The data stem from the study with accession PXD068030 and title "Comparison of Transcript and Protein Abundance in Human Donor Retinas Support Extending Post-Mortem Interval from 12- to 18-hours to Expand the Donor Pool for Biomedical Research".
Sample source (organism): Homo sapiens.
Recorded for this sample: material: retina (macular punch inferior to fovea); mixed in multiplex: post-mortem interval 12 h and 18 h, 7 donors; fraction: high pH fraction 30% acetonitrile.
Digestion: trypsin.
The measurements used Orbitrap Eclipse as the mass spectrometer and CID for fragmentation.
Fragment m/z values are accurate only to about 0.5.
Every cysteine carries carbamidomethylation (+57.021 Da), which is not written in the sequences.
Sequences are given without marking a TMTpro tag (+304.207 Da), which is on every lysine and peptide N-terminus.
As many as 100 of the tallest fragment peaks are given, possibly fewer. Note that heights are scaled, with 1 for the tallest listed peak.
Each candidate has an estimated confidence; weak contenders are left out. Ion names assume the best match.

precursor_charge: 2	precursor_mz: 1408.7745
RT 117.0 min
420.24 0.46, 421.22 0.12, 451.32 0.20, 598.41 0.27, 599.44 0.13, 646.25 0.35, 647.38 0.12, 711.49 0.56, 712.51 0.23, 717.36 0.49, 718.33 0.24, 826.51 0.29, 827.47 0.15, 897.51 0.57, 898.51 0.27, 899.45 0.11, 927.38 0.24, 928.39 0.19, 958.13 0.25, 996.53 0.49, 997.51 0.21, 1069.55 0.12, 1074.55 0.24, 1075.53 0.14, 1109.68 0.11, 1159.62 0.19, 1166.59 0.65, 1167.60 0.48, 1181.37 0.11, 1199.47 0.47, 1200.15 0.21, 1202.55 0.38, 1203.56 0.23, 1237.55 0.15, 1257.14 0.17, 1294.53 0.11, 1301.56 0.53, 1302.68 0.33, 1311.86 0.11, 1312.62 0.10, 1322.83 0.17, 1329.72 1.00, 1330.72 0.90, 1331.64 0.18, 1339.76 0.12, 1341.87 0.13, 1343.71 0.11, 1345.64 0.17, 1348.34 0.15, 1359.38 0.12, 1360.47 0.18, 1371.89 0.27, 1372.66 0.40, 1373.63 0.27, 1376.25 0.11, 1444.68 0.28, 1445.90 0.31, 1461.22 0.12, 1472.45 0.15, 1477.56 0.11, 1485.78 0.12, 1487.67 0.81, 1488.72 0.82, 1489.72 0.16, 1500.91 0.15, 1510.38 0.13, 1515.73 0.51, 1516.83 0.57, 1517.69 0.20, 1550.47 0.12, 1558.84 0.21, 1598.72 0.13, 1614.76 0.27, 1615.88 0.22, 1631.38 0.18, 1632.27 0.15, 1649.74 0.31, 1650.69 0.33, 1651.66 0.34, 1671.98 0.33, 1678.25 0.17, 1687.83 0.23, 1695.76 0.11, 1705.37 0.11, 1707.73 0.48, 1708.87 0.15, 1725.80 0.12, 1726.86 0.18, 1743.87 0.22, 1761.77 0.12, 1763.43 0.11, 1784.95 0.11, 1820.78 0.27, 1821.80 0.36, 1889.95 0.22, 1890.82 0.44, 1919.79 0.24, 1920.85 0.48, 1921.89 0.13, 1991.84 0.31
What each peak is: b1 = 420.24 | b1 isotope = 421.22 | y1 = 451.32 | y2 = 598.41 | y2 isotope = 599.44 | b3 = 646.25 | b3 isotope = 647.38 | y3 = 711.49 | y3 isotope = 712.51 | b4 = 717.36 | b4 isotope = 718.33 | y4 = 826.51 | y4 isotope = 827.47 | y5 = 897.51 | y5 isotope = 898.51 | b6 = 927.38 | y6 = 996.53 | y6 isotope = 997.51 | b7 = 1074.55 | b7 isotope = 1075.53 | y7 = 1109.68 | y8 = 1166.59 | y8 isotope = 1167.60 | y19++ = 1199.47 | b8 = 1202.55 | b8 isotope = 1203.56 | b9 = 1301.56 | b9 isotope = 1302.68 | y9 = 1329.72 | y9 isotope = 1330.72 | b10 = 1372.66 | b10 isotope = 1373.63 | y10 = 1444.68 | b11 = 1487.67 | b11 isotope = 1488.72 | y11 = 1515.73 | y11 isotope = 1516.83 | y12 = 1614.76 | y12 isotope = 1615.88 | b13 = 1707.73 | b13 isotope = 1708.87 | b14 = 1820.78 | b14 isotope = 1821.80 | y14 = 1889.95 | b15 = 1919.79
Proposed peptides:
#1 DPEAPIFQVADYGIVADLFK - almost certain
Chemical formula: C120[13C]14H204N24[15N]4O37
Monoisotopic mass: 2815.5293 Da
Intensity explained: 63%
Bond coverage: 17 of 19
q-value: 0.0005
From protein: Electron transfer flavoprotein subunit alpha, mitochondrial (ETFA, P13804)
Residues the ladder does not order: P2-E3, P5-I6